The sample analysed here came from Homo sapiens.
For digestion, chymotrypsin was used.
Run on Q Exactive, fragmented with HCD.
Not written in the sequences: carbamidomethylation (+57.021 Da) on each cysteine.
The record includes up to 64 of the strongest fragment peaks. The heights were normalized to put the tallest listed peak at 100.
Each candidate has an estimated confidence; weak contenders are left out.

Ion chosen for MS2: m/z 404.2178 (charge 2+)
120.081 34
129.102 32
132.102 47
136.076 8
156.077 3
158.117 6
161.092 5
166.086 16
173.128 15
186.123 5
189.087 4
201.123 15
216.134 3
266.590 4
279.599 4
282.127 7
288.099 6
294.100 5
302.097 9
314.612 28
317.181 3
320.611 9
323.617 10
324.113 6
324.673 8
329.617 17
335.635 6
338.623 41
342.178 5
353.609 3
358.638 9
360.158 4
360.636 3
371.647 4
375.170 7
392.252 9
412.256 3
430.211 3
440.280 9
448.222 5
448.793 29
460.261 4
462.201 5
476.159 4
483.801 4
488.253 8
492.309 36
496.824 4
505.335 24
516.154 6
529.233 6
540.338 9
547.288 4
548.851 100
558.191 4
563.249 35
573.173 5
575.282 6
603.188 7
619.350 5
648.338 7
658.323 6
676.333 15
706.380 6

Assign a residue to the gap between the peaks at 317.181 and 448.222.
The two peaks differ by 131.041; this matches methionine (M), residue mass 131.040.

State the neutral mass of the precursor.
806.421 Da, the result of (m/z minus 1.00728) times 2.

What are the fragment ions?
y1: 132.102
y5: 619.350
y6: 706.380
b2: 189.087
b3: 317.181
b4: 448.222
b5: 563.249
b5++: 282.127
b6: 676.333
b4-H2O: 430.211
b6-H2O: 658.323
a2: 161.092
a6: 648.338

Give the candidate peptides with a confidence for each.
  TSKMDII | 0.99

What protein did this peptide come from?
GTP-binding protein 10 (GTPBP10, A4D1E9), residues 381 to 387.

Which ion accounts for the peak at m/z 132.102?
It is y1 at m/z 132.102: the last residue (I), charge 1+.